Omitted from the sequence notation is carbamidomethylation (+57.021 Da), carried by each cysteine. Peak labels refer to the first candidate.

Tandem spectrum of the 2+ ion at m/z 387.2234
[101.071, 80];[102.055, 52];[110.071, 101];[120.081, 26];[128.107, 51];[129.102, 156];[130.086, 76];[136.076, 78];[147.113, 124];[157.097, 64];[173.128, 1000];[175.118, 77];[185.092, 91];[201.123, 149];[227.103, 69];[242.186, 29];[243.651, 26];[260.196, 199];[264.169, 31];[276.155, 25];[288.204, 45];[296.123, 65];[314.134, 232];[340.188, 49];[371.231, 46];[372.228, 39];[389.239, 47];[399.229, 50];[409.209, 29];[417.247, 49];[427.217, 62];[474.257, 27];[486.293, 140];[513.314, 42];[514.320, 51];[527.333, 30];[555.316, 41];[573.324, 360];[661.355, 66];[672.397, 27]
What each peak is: Imm-E at 102.055; y1-H2O at 129.102; y1-NH3 at 130.086; y1 at 147.113; internal SP-CO at 157.097; a2 at 173.128; internal SP at 185.092; b2 at 201.123; internal PE at 227.103; y2-H2O at 242.186; y4²⁺ at 243.651; y2 at 260.196; internal SPE-H2O at 296.123; internal SPE at 314.134; internal PEL at 340.188; y3-H2O at 371.231; y3 at 389.239; internal SPEL at 427.217; y4 at 486.293; y5-H2O at 555.316; y5 at 573.324; y6 at 672.397
Best hit: TVSPELK
Confidence: 99%
Formula: C34H60N8O12; Mass error: -1.1 ppm; Cleavages seen: 6 of 6; Stretches of unproven order: none

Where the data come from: Sample conditions: run type: standard. Fragmentation | HCD. These are synthetic peptides, not a digest.